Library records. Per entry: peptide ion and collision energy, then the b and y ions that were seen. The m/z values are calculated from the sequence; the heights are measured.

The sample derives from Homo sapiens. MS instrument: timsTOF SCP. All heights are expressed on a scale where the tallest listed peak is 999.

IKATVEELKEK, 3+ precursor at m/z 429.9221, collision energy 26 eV
242.186 248 b2+
257.173 267 b5++
276.155 312 y2+
323.692 522 y5++
388.213 496 y6++
404.250 910 y3+
414.271 395 b4+
437.748 452 y7++
488.271 433 y8++
513.340 445 b5+
517.334 477 y4+
523.790 433 y9++
587.838 782 y10++
642.382 134 b6+
646.377 999 y5+
771.425 579 b7+
775.420 331 y6+
874.488 363 y7+
975.536 134 y8+
1046.573 235 y9+

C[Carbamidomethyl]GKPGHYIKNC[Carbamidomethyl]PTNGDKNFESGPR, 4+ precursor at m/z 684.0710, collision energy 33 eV
329.193 466 y3+
346.154 533 b3+
416.225 590 y4+
457.221 628 b8++
521.269 542 b9++
545.268 999 y5+
610.786 961 y11++
637.287 533 b6+
658.305 932 b11++
661.310 514 y12++
692.336 923 y6+
706.832 599 b12++
709.837 609 y13++
789.852 790 y14++
800.351 457 b7+
806.379 257 y7+
910.921 571 y16++

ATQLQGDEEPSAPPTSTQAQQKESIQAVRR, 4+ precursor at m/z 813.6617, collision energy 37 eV
301.151 892 b3+
414.235 330 b4+
542.293 999 b5+
599.315 534 b6+
707.400 611 y12++
714.342 757 b7+
742.468 213 y6+
829.500 882 y7+
843.384 281 b8+
915.993 456 y16++
964.519 475 y17++
972.427 582 b9+
1013.045 378 y18++
1156.512 475 b11+

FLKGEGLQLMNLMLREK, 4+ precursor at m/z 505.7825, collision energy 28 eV
432.257 472 y3+
437.245 645 b8++
446.276 745 b4+
517.778 518 y8++
545.341 726 y4+
574.320 509 y9++
575.319 463 b5+
632.340 563 b6+
638.349 690 y10++
676.381 999 y5+
789.465 182 y6+
816.434 972 y14++
873.483 173 b8+
903.508 272 y7+
1034.549 481 y8+

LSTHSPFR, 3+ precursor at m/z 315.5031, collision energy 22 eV
322.187 62 y2+
416.209 211 y7++
419.240 652 y3+
506.272 999 y4+
643.331 447 y5+
744.379 56 y6+

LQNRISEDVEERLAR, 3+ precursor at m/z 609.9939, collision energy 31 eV
242.150 536 b2+
246.156 277 y2+
256.651 346 b4++
258.174 999 y4++
322.696 558 y5++
356.193 285 b3+
359.240 506 y3+
387.217 372 y6++
421.230 208 b7++
436.751 588 y7++
478.743 783 b8++
494.265 264 y8++
512.294 182 b4+
515.341 130 y4+
558.786 225 y9++
602.302 307 y10++
644.384 255 y5+
657.320 536 b11++
658.844 225 y11++
735.371 411 b12++
736.894 497 y12++
773.426 164 y6+
793.916 151 y13++
827.431 221 b14++
956.480 221 b8+
1184.591 285 b10+

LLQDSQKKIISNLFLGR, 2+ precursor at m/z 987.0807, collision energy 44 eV
355.234 707 b3+
470.261 599 b4+
492.293 999 y4+
806.452 722 y7+
919.536 169 y8+
1032.620 369 y9+
1054.625 369 b9+

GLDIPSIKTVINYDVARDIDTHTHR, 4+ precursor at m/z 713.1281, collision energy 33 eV
286.140 999 b3+
312.178 399 y2+
326.170 586 y5++
383.683 389 y6++
399.224 720 b4+
413.226 442 y3+
440.225 331 y7++
463.271 255 b9++
550.284 240 y4+
583.309 288 b6+
611.308 370 y10++
626.369 245 b12++
651.332 552 y5+
660.842 399 y11++
718.355 259 y12++
766.359 216 y6+
799.887 312 y13++
824.488 106 b8+
856.909 418 y14++
879.443 173 y7+
913.451 159 y15++
925.535 197 b9+
962.985 380 y16++
986.031 211 b18++
1013.509 451 y17++
1024.604 120 b10+
1100.086 331 b20++
1134.098 178 y19++

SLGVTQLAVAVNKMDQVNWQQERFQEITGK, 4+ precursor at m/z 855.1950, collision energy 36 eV
201.123 128 b2+
258.145 999 b3+
305.182 518 y3+
357.213 457 b4+
418.266 317 y4+
458.261 299 b5+
547.309 55 y5+
554.293 274 y9++
586.320 158 b6+
699.404 219 b7+
770.441 360 b8+
822.436 767 y7+
832.413 268 y13++
881.947 390 y14++
1003.490 171 y16++
1133.058 305 y18++

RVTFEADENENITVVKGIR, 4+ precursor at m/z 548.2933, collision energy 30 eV
286.698 269 y5++
317.171 362 b5++
336.232 431 y6++
345.224 49 y3+
357.224 225 b3+
410.203 269 b7++
443.298 318 y8++
473.319 387 y4+
504.293 529 b4+
564.840 358 y10++
572.388 377 y5+
621.862 235 y11++
633.336 88 b5+
671.456 235 y6+
686.383 999 y12++
704.373 358 b6+
743.897 431 y13++
760.355 289 b13++
772.504 245 y7+
819.400 294 b7+
859.423 260 b15++
885.588 98 y8+
1008.523 49 b18++
1128.674 230 y10+

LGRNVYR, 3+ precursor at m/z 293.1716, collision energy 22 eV
327.214 261 b3+
338.182 431 y2+
352.198 443 b6++
382.712 999 y6++
437.251 278 y3+
441.257 125 b4+
551.294 301 y4+

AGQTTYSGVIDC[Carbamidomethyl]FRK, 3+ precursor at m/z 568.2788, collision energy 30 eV
257.124 663 b3+
303.214 147 y2+
305.660 679 y4++
358.172 475 b4+
363.174 459 y5++
419.716 606 y6++
450.282 360 y3+
459.220 475 b5+
497.761 360 y8++
541.277 565 y9++
610.313 631 y4+
622.808 941 y10++
673.332 966 y11++
709.315 344 b7+
723.856 843 y12++
725.340 999 y5+
766.337 287 b8+
816.396 720 y14++
838.424 434 y6+
937.492 598 y7+
994.514 262 y8+
1081.546 279 y9+
1345.657 156 y11+

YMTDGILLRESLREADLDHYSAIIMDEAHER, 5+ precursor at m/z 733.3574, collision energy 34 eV
295.111 255 b2+
304.162 733 y2+
396.159 786 b3+
441.220 414 y3+
444.187 829 y7++
511.186 723 b4+
512.258 691 y4+
557.271 500 y9++
592.790 786 y10++
636.306 776 y11++
641.300 521 y5+
717.838 755 y12++
756.327 786 y6+
794.375 999 b7+
887.368 340 y7+
1000.452 553 y8+
1271.605 404 y11+

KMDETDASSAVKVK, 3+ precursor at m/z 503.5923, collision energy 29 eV
272.694 357 y5++
316.211 401 y6++
359.727 373 y7++
374.276 257 y3+
375.170 257 b3+
439.682 36 b8++
473.345 999 y4+
503.282 80 y10++
504.212 510 b4+
544.382 678 y5+
568.250 297 b11++
605.260 217 b5+
625.317 245 y12++
631.414 654 y6+
632.298 213 b12++
690.837 261 y13++
718.446 746 y7+
720.287 108 b6+
789.483 160 y8+
791.324 257 b7+
878.356 193 b8+
904.510 257 y9+